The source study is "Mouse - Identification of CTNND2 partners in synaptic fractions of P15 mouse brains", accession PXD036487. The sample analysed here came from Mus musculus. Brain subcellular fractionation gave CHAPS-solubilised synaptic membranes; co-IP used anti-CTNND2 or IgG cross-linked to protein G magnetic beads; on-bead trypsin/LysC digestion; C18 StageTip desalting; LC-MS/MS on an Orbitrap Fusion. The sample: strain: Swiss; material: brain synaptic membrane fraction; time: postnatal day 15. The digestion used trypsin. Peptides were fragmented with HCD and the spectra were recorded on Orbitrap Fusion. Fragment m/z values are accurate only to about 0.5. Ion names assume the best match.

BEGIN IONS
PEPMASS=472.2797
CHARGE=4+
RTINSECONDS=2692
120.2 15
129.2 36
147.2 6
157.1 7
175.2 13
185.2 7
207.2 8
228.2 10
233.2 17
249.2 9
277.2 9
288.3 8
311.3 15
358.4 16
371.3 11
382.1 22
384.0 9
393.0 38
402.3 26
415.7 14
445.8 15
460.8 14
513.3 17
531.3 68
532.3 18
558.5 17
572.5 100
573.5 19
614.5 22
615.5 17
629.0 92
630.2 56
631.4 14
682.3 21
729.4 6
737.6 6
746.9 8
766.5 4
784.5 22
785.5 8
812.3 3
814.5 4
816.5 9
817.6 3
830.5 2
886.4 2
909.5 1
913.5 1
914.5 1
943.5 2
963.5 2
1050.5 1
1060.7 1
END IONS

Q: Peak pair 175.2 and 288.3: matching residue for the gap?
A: The observed gap, 113.1, agrees with the residue mass of leucine or isoleucine (L/I), 113.1.

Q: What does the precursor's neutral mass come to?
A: A neutral mass of 1885.090 Da follows from (m/z − 1.00728) × 4.

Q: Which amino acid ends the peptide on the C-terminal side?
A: Arginine (R)

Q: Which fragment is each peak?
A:
572.5 → b10^2
629.0 → b11^2
531.3 → y4
129.2 → a1
402.3 → y3
382.1 → b10^3
532.3 → y4 isotope
513.3 → y4-18
358.4 → b9^3
415.7 → b7^2
175.2 → y1
371.3 → b3
288.3 → y2
157.1 → y1-18
814.5 → y7
830.5 → b7

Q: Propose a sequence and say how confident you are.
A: RTLPKPHLEAIVENLR
Estimated probability: 99%
Not ruled out: none in contention

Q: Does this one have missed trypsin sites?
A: 1: after R1.

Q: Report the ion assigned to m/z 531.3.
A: The ion y4 accounts for m/z 531.3: the last 4 residues (ENLR), charge 1+.

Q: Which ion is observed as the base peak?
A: The signal at m/z 572.5 corresponds to b10^2, namely the first 10 residues (RTLPKPHLEA), charge 2+.

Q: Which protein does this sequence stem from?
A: ATP-dependent 6-phosphofructokinase, liver type (Pfkl, P12382), residues 470 to 485.